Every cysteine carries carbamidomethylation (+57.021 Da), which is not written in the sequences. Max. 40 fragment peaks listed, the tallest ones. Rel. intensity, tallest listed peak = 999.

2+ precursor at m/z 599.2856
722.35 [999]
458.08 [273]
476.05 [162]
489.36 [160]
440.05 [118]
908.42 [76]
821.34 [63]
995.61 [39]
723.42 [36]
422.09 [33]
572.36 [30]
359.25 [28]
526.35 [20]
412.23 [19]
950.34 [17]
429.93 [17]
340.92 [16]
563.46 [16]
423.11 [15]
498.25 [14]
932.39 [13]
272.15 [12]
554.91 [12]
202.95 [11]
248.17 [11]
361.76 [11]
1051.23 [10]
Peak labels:
248.17: y2
526.35: y4
722.35: y6
821.34: y7
908.42: y8
995.61: y9
476.05: b5
950.34: b9
489.36: y9-H2O(2+)
359.25: b4-H2O
458.08: b5-H2O
723.42: y6+i
Putative peptide: DSSSVPVDYTK, probability 99%
Modifications: none | Calculated mass: 1196.5561 Da | Precursor error: +0.5 ppm | Explained intensity: 84% | Cleavages seen: 6 of 10 | Source protein: Rqc2 homolog RqcH (rqcH, O34693) | Position in protein: 522-532 | Taxon: Bacillus subtilis | Precursor neutral mass: 1196.557 Da | Order not shown by the fragments: D1-S2, P6-V7, D8-Y9, T10-K11

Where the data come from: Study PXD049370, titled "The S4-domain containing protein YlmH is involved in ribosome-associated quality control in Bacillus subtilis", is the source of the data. This one is from Bacillus subtilis subsp. subtilis str. 168. The sample: strain: 168; material: cells; medium: LB; extract: anti-FLAG affinity pull-down, in-gel tryptic digest. Digested with trypsin. MS instrument: Q Exactive Plus. Fragment tolerance: 0.5 m/z.